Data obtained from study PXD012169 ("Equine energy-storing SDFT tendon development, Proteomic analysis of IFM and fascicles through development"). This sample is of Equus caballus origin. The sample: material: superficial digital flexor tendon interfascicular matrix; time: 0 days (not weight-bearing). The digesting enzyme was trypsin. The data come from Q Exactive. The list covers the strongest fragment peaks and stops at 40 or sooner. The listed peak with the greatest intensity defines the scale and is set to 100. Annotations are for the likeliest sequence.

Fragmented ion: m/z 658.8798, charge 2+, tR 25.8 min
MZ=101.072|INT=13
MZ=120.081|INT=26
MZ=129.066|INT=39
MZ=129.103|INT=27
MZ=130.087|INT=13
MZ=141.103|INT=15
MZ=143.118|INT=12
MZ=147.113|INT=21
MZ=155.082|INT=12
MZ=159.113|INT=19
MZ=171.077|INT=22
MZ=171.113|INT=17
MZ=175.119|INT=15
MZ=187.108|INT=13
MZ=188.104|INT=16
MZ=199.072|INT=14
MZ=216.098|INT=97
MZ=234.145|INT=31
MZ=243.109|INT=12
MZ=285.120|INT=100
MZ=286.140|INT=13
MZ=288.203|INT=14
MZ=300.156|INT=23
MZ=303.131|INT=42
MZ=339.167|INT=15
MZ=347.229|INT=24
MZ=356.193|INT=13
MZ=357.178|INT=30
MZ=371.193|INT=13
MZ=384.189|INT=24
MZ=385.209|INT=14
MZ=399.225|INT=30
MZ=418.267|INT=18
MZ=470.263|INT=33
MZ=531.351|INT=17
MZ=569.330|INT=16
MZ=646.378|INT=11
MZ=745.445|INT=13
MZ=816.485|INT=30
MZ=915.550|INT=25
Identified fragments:
ion	m/z
b(3)-18	285.120
b(2)	216.098
b(3)	303.131
y(2)	234.145
y(8)	816.485
int(AVDL)	399.225
y(1)-18	129.103
y(9)	915.550
b(4)-18	384.189
y(3)	347.229
int(DLA)	300.156
y(1)	147.113
int(SV-28)	159.113
y(4)	418.267
int(VA)	171.113
y(5)	531.351
a(2)	188.104
int(VAVD)	385.209
b(2)-17	199.072
int(AVD)	286.140
int(SV)	187.108
y(1)-17	130.087
y(7)	745.445
int(VA-28)	143.118
y(6)	646.378
Peptide: TNSVVAVDLAISK (very high)
PTMs: none | Calculated monoisotopic mass: 1315.7347 Da | Error: +7.8 ppm | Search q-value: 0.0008 | From protein: Nidogen-1 (NID1, F6XH19) | Observed mass: 1315.745 Da | Order not fixed by the main ion series: T1-N2